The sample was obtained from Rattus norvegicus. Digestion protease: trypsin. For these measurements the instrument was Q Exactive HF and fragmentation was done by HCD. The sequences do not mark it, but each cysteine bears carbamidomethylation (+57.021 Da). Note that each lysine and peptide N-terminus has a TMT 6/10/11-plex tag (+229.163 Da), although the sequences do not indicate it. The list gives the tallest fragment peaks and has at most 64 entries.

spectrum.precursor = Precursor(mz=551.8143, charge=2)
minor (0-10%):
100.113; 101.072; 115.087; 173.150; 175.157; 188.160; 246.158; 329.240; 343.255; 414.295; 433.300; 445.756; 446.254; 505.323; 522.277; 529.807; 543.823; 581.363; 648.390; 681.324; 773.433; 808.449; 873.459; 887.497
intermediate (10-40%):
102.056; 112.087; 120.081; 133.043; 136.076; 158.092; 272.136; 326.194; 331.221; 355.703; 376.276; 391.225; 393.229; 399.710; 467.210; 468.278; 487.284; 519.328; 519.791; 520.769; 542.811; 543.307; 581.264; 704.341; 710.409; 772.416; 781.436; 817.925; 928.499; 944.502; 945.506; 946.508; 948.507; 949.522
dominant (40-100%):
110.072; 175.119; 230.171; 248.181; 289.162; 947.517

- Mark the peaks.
  175.119 y1+, 393.229 y3+, 522.277 y4+, 772.416 y6+, 331.221 b1+, 468.278 b2+, 581.363 b3+, 710.409 b4+, 355.703 b4++, 781.436 b5+, 391.225 b5++, 928.499 b6+, 158.092 y1-NH3+, 542.811 precursor-H2O++, 543.307 precursor-NH3++, 102.056 Imm-E, 110.072 Imm-H, 112.087 Imm-R-NH3, 120.081 Imm-F, 230.171 intact tag

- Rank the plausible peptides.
  1. THLEAFR, probability 0.95

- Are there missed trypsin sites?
  Zero.

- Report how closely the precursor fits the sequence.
  Calc. m/z 551.8140, error +0.6 ppm.

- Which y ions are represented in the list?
  y1, y3, y4 and y6.

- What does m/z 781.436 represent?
  Assignment for m/z 781.436: b5+, i.e. the first 5 residues (THLEA), charge 1+.